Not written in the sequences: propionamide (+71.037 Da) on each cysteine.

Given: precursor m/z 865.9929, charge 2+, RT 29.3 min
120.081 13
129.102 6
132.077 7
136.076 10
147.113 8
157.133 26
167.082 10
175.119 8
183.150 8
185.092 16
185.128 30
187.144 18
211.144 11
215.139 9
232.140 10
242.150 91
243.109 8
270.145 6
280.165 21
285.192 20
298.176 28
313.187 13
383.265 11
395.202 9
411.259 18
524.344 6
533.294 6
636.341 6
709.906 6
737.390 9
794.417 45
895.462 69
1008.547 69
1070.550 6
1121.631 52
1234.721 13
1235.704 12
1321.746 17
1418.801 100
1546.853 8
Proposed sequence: ALGAPSLLLTGTQLYGR 99%
Formula: C78H131N21O23; Precursor mass error: -0.8 ppm; Share of listed intensity explained: 88%; Cleavages seen: 14 of 16; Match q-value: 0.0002; Organism: Homo sapiens; Cleavage: one end was not made by the enzyme
Annotation:
120.081 13 unknown
129.102 6 unknown
132.077 7 unknown
136.076 10 imm Y
147.113 8 unknown
157.133 26 a2
167.082 10 int. PS-18
175.119 8 y1
183.150 8 unknown
185.092 16 int. PS
185.128 30 b2
187.144 18 int. LT-28
211.144 11 unknown
215.139 9 int. LT
232.140 10 y2
242.150 91 b3
243.109 8 unknown
270.145 6 unknown
280.165 21 int. PSL-18
285.192 20 a4
298.176 28 int. PSL
313.187 13 b4
383.265 11 unknown
395.202 9 y3
411.259 18 int. PSLL
524.344 6 int. PSLLL
533.294 6 unknown
636.341 6 y5
709.906 6 y13^2
737.390 9 y6
794.417 45 y7
895.462 69 y8
1008.547 69 y9
1070.550 6 unknown
1121.631 52 y10
1234.721 13 y11
1235.704 12 unknown
1321.746 17 y12
1418.801 100 y13
1546.853 8 y15

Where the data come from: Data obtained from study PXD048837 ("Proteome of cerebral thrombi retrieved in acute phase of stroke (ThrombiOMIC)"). Species: Homo sapiens. The sample: material: cerebral thrombus; clinical group: acute ischemic stroke with large vessel occlusion; treatment: mechanical thrombectomy; extract: gel portion 130-40 kDa, in-gel tryptic digest. enzyme=trypsin. Instrument = Q Exactive; fragmentation = HCD.